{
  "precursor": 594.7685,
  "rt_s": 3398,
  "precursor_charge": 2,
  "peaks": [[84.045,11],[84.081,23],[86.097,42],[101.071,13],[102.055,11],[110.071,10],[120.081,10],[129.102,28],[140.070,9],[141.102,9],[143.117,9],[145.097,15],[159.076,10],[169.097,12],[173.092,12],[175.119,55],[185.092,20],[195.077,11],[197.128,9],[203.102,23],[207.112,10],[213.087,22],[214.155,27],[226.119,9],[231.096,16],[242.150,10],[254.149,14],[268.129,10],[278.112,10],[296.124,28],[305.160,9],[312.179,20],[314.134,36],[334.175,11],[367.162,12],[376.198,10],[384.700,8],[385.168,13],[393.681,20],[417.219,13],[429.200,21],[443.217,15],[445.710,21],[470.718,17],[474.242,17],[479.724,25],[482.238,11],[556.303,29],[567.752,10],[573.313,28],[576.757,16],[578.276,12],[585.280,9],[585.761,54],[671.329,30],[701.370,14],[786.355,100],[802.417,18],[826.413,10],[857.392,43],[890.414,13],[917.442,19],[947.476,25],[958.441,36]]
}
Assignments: 175.12 is y1, 312.18 is y2, 443.22 is y3, 556.30 is y4, 671.33 is y5, 786.36 is y6, 393.68 is y6(2+), 857.39 is y7, 429.20 is y7(2+), 958.44 is y8, 479.72 is y8(2+), 231.10 is b2, 470.72 is y8-H2O(2+), 213.09 is b2-H2O, 314.13 is b3-H2O, 385.17 is b4-H2O, 102.06 is a1, 203.10 is a2, 585.76 is precursor-H2O(2+), 145.10 is internal-TA-CO, 173.09 is internal-TA, 84.05 is immonium E-H2O, 86.10 is immonium L/I, 110.07 is immonium H
Candidate: ETTAN(deam)DLMHR (confidence 99%)
Modifications: deamidation on N5; Mass error: -1.4 ppm; Matched intensity: 54%; Backbone bonds with an ion: 8 of 9; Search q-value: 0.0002; Order not shown by the fragments: E1-T2

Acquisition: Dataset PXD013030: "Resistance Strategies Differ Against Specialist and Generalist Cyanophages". The protease used was trypsin. Fragment spectra were generated by HCD and measured on Q Exactive.